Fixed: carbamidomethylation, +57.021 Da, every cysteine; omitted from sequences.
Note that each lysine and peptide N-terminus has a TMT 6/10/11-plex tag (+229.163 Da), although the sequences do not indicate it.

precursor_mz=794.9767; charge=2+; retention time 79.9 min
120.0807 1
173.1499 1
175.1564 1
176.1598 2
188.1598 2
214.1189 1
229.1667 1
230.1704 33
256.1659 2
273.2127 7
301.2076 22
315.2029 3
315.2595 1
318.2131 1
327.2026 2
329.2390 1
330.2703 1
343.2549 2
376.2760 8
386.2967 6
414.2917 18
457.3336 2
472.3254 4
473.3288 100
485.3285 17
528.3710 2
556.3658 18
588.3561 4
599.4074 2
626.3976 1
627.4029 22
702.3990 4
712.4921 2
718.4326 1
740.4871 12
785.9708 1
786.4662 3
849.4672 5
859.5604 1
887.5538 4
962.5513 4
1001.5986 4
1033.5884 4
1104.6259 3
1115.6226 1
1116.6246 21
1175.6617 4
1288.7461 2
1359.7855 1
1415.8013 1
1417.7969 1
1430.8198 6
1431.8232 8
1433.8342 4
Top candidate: AIAAALFNDPK (99%)
Calculated monoisotopic mass: 1587.9390 Da
Precursor mass error: -0.1 ppm
Share of listed intensity explained: 88%
Cleavages seen: 10 of 10
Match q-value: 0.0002
Protein: Extracellular solute-binding protein, family 3 (Synpcc7942_0246, Q31RP1)
Species: Synechococcus elongatus
Observed mass: 1587.939 Da
Order not shown by the fragments: none
Peak annotations:
immonium F 120.0807
int AAA 214.1189
whole tag 230.1704
int IAA 256.1659
a1 273.2127
b1 301.2076
int IAAA 327.2026
y1 376.2760
a2 386.2967
b2 414.2917
a3 457.3336
y2 473.3288
b3 485.3285
a4 528.3710
b4 556.3658
y3 588.3561
a5 599.4074
b5 627.4029
y4 702.3990
a6 712.4921
b6 740.4871
prec-H2O^2 785.9708
prec-NH3^2 786.4662
y5 849.4672
a7 859.5604
b7 887.5538
y6 962.5513
b8 1001.5986
y7 1033.5884
y8 1104.6259
b9 1116.6246
y9 1175.6617
y10 1288.7461

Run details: Sample: Synechococcus elongatus PCC 7942 = FACHB-805. Protease: trypsin. The measurements used Orbitrap Fusion Lumos as the mass spectrometer and HCD for fragmentation.